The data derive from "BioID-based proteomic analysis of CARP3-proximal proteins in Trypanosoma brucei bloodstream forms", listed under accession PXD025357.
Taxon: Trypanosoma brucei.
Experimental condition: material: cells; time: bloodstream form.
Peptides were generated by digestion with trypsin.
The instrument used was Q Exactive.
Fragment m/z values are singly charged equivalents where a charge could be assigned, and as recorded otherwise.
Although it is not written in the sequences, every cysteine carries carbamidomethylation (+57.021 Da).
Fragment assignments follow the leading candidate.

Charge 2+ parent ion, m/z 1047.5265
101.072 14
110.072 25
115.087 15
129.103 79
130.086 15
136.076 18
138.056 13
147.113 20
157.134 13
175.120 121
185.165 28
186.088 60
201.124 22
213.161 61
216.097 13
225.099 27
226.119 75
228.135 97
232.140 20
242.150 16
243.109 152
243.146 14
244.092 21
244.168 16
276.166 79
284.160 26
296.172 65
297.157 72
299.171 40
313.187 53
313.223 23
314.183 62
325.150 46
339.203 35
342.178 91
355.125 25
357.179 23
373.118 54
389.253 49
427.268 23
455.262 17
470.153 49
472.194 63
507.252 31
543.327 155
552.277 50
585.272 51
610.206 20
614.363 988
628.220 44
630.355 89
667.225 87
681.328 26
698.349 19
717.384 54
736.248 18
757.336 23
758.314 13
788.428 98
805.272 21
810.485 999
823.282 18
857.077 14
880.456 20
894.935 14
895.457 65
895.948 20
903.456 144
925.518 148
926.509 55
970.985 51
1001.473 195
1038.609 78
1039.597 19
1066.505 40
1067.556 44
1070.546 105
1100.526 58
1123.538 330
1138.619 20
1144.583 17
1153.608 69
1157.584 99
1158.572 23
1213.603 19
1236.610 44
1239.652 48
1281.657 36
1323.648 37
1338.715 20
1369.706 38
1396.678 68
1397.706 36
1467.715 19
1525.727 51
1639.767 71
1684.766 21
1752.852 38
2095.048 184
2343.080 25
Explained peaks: 175.12: y1 +R, 276.17: y2 +T, 389.25: y3 +I, 614.36: y5 +PQ, 810.49: y7 +PV, 925.52: y8 +D, 1038.61: y9 +I, 1153.61: y10 +D, 1281.66: y11 +Q, 1525.73: y13 +ED, 1639.77: y14 +N, 1752.85: y15 +L, 186.09: b2 +AN, 243.11: b3 +G, 342.18: b4 +V, 455.26: b5 +L, 698.35: b7 +NE, 225.10: b3-H2O, 325.15: b4-NH3, 552.28: b6-NH3, 681.33: b7-NH3, 314.18: a4, 427.27: a5, 185.17: int(VL-CO), 213.16: int(VL), 216.10: int(NE-CO), 226.12: int(PQ), 228.14: int(LN), 242.15: int(QI), 244.09: int(NE), 339.20: int(PQI), 357.18: int(LNE), 101.07: Q immonium
Best candidate: ANGVLNEDQDIDPVPQITR - confident
Mods: none; Elemental formula: C88H144N26O33; Theoretical neutral mass: 2093.0389 Da; Intensity explained: 52%; Bonds covered: 15 of 18; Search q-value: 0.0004; Protein match: Valosin-containing protein homolog (Tb10.70.1190, Q38B27); Location: 701-719; Species: Trypanosoma brucei; Order not shown by the fragments: A1-N2, P13-V14, P15-Q16